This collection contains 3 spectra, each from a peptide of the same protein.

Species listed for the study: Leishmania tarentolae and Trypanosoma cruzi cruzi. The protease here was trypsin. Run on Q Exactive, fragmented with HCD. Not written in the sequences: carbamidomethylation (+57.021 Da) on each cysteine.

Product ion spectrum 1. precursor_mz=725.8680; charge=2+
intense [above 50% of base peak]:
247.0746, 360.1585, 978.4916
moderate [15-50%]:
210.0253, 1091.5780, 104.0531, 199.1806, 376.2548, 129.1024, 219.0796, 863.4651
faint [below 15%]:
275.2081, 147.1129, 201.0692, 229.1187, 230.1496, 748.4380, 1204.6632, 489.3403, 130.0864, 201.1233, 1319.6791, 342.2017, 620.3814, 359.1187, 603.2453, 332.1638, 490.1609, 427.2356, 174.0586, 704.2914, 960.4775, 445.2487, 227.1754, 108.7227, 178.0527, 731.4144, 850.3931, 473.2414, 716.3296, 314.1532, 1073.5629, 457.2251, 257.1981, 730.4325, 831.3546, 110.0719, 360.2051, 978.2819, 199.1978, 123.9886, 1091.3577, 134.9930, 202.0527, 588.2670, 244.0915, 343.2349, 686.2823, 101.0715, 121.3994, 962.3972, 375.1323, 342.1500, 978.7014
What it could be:
1) MDLIDDQMLTKK | 99%
Identified fragments: 147.11: y1, 275.21: y2, 376.25: y3, 489.34: y4, 620.38: y5, 748.44: y6, 863.47: y7, 978.49: y8, 1091.58: y9, 1204.66: y10, 1319.68: y11, 247.07: b2, 360.16: b3, 473.24: b4, 588.27: b5, 831.35: b7, 962.40: b8, 129.10: y1-H2O, 130.09: y1-NH3, 257.20: y2-H2O, 730.43: y6-H2O, 731.41: y6-NH3, 960.48: y8-H2O, 1073.56: y9-H2O, 342.15: b3-H2O, 219.08: a2, 332.16: a3, 445.25: a4, 199.18: internal-LI-CO, 201.12: internal-DL-CO, 227.18: internal-LI, 229.12: internal-DL, 230.15: internal-TK, 244.09: internal-DQ, 342.20: internal-DLI, 343.23: internal-LTK, 359.12: internal-DDQ, 375.13: internal-DQM, 490.16: internal-DDQM, 101.07: Q immonium, 104.05: M immonium

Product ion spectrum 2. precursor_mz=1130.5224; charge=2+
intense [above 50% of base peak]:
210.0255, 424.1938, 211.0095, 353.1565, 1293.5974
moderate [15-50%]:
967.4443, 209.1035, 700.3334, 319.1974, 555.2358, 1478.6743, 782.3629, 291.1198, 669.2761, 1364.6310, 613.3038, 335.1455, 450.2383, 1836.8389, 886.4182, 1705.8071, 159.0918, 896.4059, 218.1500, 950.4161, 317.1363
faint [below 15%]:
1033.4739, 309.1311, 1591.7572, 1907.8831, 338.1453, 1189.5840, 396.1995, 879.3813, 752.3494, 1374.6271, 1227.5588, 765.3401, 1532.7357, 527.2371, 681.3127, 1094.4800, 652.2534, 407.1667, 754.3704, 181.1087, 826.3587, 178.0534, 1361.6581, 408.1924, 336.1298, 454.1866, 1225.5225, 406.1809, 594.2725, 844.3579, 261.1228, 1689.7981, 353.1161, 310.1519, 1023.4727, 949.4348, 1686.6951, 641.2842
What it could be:
1) NTHAMNLNAPYFWSYMTAK | 99%
Identified fragments: 218.15: y2, 319.20: y3, 450.24: y4, 613.30: y5, 700.33: y6, 886.42: y7, 1033.47: y8, 1293.60: y10, 1364.63: y11, 1478.67: y12, 1591.76: y13, 1705.81: y14, 1836.84: y15, 1907.88: y16, 353.16: b3, 424.19: b4, 555.24: b5, 669.28: b6, 782.36: b7, 896.41: b8, 967.44: b9, 1227.56: b11, 1374.63: b12, 335.15: b3-H2O, 336.13: b3-NH3, 406.18: b4-H2O, 407.17: b4-NH3, 652.25: b6-NH3, 765.34: b7-NH3, 879.38: b8-NH3, 949.43: b9-H2O, 950.42: b9-NH3, 396.20: a4, 527.24: a5, 641.28: a6, 754.37: a7, 181.11: internal-HA-CO, 209.10: internal-HA, 261.12: internal-PY, 310.15: internal-THA, 408.19: internal-PYF, 454.19: internal-HAMN, 594.27: internal-PYFW, 159.09: W immonium

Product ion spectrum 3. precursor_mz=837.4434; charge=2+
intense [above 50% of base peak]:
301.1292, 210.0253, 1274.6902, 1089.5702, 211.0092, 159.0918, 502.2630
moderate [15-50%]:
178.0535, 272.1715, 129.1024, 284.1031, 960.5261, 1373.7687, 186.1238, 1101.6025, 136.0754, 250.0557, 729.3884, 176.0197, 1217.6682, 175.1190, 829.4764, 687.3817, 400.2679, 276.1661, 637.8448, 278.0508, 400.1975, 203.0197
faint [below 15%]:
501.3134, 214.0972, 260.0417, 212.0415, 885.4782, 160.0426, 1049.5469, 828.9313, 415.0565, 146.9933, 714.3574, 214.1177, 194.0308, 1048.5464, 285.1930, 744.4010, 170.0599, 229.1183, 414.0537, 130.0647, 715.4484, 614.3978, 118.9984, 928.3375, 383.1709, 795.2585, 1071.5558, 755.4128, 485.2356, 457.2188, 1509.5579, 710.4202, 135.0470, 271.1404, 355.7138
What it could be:
1) WNVGKEMNTLTKPR | 99%
Identified fragments: 175.12: y1, 272.17: y2, 400.27: y3, 501.31: y4, 614.40: y5, 715.45: y6, 960.53: y8, 1089.57: y9, 1217.67: y10, 1274.69: y11, 637.84: y11(2+), 1373.77: y12, 687.38: y12(2+), 744.40: y13(2+), 301.13: b2, 400.20: b3, 457.22: b4, 714.36: b6, 1071.56: y9-H2O, 284.10: b2-NH3, 383.17: b3-NH3, 828.93: prec-NH3(2+), 186.12: internal-GK, 214.12: internal-NV, 271.14: internal-NVG, 285.19: internal-VGK, 159.09: W immonium

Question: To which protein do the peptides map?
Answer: Uncharacterized protein (LtaPh_3008400, A0A640KT07, Leishmania tarentolae).

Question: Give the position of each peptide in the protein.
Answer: NTHAMNLNAPYFWSYMTAK (61-79), WNVGKEMNTLTKPR (135-148), MDLIDDQMLTKK (149-160).

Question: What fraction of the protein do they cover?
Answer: The sequence coverage is 45 of 173 residues, equal to 26%.